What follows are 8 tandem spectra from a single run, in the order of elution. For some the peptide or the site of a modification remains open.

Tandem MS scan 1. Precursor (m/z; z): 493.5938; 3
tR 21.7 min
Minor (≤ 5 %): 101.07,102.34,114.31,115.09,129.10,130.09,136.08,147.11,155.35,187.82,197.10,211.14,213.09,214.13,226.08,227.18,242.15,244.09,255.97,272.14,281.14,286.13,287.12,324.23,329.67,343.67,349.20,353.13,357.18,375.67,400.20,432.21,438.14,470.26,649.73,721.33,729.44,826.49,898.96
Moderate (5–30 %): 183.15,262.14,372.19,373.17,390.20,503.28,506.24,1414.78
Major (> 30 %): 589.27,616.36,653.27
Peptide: GRYEM[+15.9949]PLIIQDK
Certainty: 99%
Modified residues: oxidation on M5; Error: -0.2 ppm
Peak identities: Q immonium = 101.07, y1-H2O = 129.10, y1-NH3 = 130.09, Y immonium = 136.08, y1 = 147.11, int. PL-CO = 183.15, b2-NH3 = 197.10, int. PL = 211.14, b2 = 214.13, int. LI = 227.18, int. IQ = 242.15, int. QD = 244.09, y2 = 262.14, int. PLI = 324.23, a3 = 349.20, int. IQD = 357.18, y3-H2O = 372.19, y3-NH3 = 373.17, b6++ = 375.67, y3 = 390.20, b7++ = 432.21, y4 = 503.28, b4 = 506.24, b5-CH4SO = 589.27, y5 = 616.36, b5 = 653.27, y7 = 826.49

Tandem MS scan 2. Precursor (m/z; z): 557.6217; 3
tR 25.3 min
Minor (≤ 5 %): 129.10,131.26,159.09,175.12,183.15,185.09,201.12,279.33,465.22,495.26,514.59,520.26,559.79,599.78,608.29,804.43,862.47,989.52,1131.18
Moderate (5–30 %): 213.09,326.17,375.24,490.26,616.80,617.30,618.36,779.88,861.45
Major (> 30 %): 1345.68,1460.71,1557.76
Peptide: LPDLNEQGWKDTVR
Certainty: 99%
Modified residues: none; Error: +0.5 ppm
Peak identities: W immonium = 159.09, y1 = 175.12, a2 = 183.15, int. PD-CO = 185.09, int. TV = 201.12, int. PD = 213.09, b3 = 326.17, y3 = 375.24, y4 = 490.26, y8++ = 495.26, y9++ = 559.79, y10-NH3++ = 608.29, y10++ = 616.80, y5 = 618.36, y6 = 804.43, y7 = 861.45, y8 = 989.52, y11 = 1345.68, y12 = 1460.71, y13 = 1557.76

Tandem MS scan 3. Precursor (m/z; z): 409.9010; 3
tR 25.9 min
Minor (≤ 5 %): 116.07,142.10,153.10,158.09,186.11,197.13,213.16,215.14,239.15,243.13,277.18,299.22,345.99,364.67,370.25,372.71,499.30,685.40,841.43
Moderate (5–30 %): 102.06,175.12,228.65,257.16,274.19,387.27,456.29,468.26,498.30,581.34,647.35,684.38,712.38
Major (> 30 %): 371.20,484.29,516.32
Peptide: VRDLPMELVR
Certainty: 98%
Modified residues: none; Error: +0.5 ppm
Peak identities: E immonium = 102.06, y1-NH3 = 158.09, y1 = 175.12, b3++ = 186.11, int. LV = 213.16, int. EL-CO = 215.14, b2-NH3 = 239.15, int. EL = 243.13, y2-NH3 = 257.16, y2 = 274.19, y3-NH3 = 370.25, b3 = 371.20, y6++ = 372.71, y3 = 387.27, a4 = 456.29, b4 = 484.29, y4-H2O = 498.30, y4 = 516.32, b5 = 581.34, y5 = 647.35, a6 = 684.38, b6 = 712.38, b7 = 841.43

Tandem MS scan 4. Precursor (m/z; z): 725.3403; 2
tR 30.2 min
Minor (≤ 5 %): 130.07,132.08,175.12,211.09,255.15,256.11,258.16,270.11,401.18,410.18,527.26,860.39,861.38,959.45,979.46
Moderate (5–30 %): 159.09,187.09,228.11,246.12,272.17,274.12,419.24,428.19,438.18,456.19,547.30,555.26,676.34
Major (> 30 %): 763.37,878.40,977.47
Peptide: QASWVDSEQFPR
Certainty: 99%
Modified residues: none; Error: -1.7 ppm
Peak identities: W immonium = 159.09, y1 = 175.12, int. SW-CO = 246.12, y2-NH3 = 255.15, int. SW-H2O = 256.11, b3-NH3 = 270.11, y2 = 272.17, int. SW = 274.12, int. WVD = 401.18, y3 = 419.24, b4-NH3 = 456.19, y4 = 547.30, b5-NH3 = 555.26, y5 = 676.34, y6 = 763.37, y7-H2O = 860.39, y7-NH3 = 861.38, y7 = 878.40, y8-H2O = 959.45, y8 = 977.47

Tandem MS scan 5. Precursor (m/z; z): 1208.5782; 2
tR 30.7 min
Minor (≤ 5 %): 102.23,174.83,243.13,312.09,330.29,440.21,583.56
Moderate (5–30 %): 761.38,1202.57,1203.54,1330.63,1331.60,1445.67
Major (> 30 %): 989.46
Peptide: IEQSLGSAWNGAGGVPMSQWNAR
Certainty: 60%
Other possibilities: none of these [40%]
Peak identities: b2 = 243.13, b4-H2O = 440.21, y8 = 989.46, y11 = 1202.57, y13 = 1330.63

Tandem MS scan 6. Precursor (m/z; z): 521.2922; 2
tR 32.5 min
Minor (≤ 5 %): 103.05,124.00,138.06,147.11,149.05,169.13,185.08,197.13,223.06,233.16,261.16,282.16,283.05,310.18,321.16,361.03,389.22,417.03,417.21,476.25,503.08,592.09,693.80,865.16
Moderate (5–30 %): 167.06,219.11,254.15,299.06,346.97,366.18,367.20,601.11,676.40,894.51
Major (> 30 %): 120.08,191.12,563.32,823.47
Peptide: FAFLPVGYK
Certainty: 95%
Modified residues: none; Error: +0.3 ppm
Peak identities: F immonium = 120.08, y1 = 147.11, int. PV-CO = 169.13, a2 = 191.12, int. PV = 197.13, b2 = 219.11, int. FL-CO = 233.16, int. PVG = 254.15, int. FL = 261.16, y5++ = 282.16, y2 = 310.18, b3 = 366.18, y3 = 367.20, int. PVGY = 417.21, y5 = 563.32, y6 = 676.40, y7 = 823.47, y8 = 894.51

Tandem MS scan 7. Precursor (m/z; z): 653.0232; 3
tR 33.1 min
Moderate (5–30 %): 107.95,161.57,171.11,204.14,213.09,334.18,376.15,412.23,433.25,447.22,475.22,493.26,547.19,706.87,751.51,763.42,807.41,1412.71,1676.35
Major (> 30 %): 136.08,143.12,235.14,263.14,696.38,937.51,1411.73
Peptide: GLYVLPDYVLQGGGIHAGK
Certainty: 90%
Modified residues: none; Error: +0.4 ppm
Peak identities: Y immonium = 136.08, a2 = 143.12, b2 = 171.11, y2 = 204.14, int. PD = 213.09, int. YV-CO = 235.14, int. YV = 263.14, b3 = 334.18, int. PDY = 376.15, y4 = 412.23, b4 = 433.25, int. PDYV = 475.22, y8 = 696.38, y9-NH3 = 807.41, y10 = 937.51, y14 = 1411.73

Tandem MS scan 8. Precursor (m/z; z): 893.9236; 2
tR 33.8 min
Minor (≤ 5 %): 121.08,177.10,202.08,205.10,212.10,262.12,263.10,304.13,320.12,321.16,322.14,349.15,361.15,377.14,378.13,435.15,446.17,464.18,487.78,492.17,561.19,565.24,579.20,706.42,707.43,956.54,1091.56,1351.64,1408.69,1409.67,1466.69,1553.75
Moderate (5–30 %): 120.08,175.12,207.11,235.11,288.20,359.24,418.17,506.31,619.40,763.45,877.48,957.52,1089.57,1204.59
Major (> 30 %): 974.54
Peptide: SFSGGFDDPNGSLFAIR
Certainty: 99%
Modified residues: none; Error: +0.2 ppm
Peak identities: F immonium = 120.08, y1 = 175.12, int. GF-CO = 177.10, int. SGG = 202.08, int. GF = 205.10, a2 = 207.11, int. PN = 212.10, b2 = 235.11, int. GGF = 262.12, int. FD = 263.10, y2 = 288.20, b3-H2O = 304.13, int. GFD = 320.12, b3 = 322.14, int. FSGG = 349.15, y3 = 359.24, b4-H2O = 361.15, int. GGFD = 377.14, int. FDD = 378.13, b5-H2O = 418.17, int. GFDD = 435.15, y9++ = 487.78, y4 = 506.31, b6-H2O = 565.24, y5 = 619.40, y6 = 706.42, y7 = 763.45, y8 = 877.48, y9-H2O = 956.54, y9-NH3 = 957.52, y9 = 974.54, y10 = 1089.57, y11 = 1204.59, y13 = 1408.69

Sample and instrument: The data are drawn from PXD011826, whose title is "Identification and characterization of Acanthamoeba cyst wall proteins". Species: Acanthamoeba castellanii str. Neff. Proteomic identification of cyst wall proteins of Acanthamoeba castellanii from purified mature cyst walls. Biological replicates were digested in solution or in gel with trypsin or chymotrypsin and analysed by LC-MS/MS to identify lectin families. Experimental condition: strain: Neff; material: purified mature cyst walls. Proteolytic enzyme: trypsin.